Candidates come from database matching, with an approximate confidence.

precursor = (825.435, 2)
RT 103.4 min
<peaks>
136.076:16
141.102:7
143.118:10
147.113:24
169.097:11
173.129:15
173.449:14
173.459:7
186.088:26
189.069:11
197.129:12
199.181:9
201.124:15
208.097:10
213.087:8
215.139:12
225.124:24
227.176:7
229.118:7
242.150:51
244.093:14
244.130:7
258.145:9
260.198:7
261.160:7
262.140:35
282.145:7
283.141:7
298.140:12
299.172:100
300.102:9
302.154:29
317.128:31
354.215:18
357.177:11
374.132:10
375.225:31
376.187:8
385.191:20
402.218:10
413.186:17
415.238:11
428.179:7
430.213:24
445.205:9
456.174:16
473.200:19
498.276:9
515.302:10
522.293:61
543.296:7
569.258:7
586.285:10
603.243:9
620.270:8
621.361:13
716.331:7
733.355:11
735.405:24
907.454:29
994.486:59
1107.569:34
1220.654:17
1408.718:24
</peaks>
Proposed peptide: IQGMLLSGDNVFLDK (0.50); else IQGMILSGDNVFLDK (0.50)
Marked peaks under the best match: 147.113 = y1; 173.129 = int(LS-CO); 186.088 = int(QG); 189.069 = int(GM); 199.181 = int(LL-CO); 201.124 = int(LS); 225.124 = b2-NH3; 227.176 = int(LL); 229.118 = int(LD); 242.150 = b2; 244.130 = y2-H2O; 258.145 = int(LSG); 261.160 = int(FL); 262.140 = y2; 282.145 = b3-NH3; 299.172 = b3; 302.154 = int(GML); 317.128 = int(QGM); 374.132 = int(SGDN); 375.225 = y3; 376.187 = int(FLD); 402.218 = a4; 413.186 = b4-NH3; 415.238 = int(GMLL); 430.213 = b4; 515.302 = a5; 522.293 = y4; 543.296 = b5; 621.361 = y5; 735.405 = y6; 907.454 = y8; 994.486 = y9; 1107.569 = y10; 1220.654 = y11; 1408.718 = y13

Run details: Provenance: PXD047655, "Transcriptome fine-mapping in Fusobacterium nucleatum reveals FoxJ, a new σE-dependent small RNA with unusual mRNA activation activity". The sample under study is from Fusobacterium nucleatum subsp. nucleatum ATCC 23726. Experimental condition: strain: ATCC 23726; material: cells; genome: NZ_CP028109.1. Enzyme used for proteolysis: trypsin. Fragmentation: HCD; instrument: Orbitrap Fusion.